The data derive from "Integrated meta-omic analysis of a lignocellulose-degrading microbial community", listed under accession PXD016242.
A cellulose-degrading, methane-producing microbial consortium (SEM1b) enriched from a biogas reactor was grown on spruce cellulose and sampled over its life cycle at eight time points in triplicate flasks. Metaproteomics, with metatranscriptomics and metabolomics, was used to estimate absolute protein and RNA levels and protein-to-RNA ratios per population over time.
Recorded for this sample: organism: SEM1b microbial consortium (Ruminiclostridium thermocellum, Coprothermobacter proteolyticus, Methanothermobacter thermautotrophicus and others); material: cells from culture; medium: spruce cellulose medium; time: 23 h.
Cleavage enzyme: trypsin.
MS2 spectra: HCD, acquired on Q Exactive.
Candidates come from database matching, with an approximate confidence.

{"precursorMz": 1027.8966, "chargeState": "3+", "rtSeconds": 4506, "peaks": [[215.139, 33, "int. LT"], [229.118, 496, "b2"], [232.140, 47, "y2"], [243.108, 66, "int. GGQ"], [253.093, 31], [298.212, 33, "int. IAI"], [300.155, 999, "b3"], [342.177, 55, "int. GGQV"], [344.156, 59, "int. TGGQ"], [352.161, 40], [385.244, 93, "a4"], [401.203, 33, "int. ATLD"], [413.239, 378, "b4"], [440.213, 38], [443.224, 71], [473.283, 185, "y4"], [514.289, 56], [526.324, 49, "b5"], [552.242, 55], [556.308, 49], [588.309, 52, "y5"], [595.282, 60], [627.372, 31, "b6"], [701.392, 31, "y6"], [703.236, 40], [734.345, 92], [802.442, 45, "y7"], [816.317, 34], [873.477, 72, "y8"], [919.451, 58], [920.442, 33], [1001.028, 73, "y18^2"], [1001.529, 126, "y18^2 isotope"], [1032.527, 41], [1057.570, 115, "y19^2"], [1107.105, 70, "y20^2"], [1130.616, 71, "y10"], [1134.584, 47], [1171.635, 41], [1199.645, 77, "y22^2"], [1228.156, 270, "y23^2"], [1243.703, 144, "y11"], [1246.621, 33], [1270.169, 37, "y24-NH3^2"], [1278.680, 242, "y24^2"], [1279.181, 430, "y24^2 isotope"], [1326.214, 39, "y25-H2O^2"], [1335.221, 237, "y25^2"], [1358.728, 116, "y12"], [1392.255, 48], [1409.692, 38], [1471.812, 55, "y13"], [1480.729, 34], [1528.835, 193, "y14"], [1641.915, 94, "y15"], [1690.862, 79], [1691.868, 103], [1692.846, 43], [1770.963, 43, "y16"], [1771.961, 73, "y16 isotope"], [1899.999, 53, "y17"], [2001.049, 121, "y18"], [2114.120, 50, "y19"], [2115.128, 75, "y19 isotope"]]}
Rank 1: DIAILTGGQVITEELGLDLKEATLDQLGR - near certain, 99%
Modifications: none; Precursor error: +2.4 ppm; Share of listed intensity explained: 83%; Bond coverage: 23 of 28; Protein: Chaperonin GroEL (groEL, L7VN33); Organism: Thermoclostridium stercorarium